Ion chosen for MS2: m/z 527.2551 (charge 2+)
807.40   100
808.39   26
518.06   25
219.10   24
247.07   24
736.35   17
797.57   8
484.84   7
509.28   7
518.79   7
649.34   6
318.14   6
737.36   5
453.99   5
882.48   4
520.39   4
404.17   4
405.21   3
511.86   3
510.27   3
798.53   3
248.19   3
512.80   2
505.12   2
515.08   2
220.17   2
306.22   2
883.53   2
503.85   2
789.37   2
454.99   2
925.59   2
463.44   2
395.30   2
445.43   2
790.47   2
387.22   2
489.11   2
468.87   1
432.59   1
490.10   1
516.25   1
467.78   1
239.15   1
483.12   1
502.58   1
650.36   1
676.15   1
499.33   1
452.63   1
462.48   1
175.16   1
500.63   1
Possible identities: {"FVASEDVMR": "near certain"}
Mods: none; Chemical formula: C45H72N12O15S; Monoisotopic mass: 1052.4961 Da; Bonds covered: 3 of 8; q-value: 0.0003; Precursor neutral mass: 1052.496 Da; Stretches of unproven order: F1-V2, S4-E5, D6-R9
Identified fragments: 807.40 y7; 808.39 y7 iso1; 518.06 p-H2O++; 219.10 a2; 247.07 b2; 736.35 y6; 318.14 b3; 737.36 y6 iso1; 520.39 y4; 404.17 y7++

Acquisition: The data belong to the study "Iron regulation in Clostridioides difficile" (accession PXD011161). Organism: Clostridioides difficile 050-P50-2011. Sample conditions: material: cells (cytoplasmic proteome); genotype: wild type; treatment: high iron; dose: 15 µM iron; time: exponential growth phase; medium: Clostridium difficile minimal medium (CDMM). The peptides come from proteins digested with trypsin. Run on LTQ Orbitrap Elite, fragmented with CID. Fragment masses are of low resolution, good to about 0.5 m/z.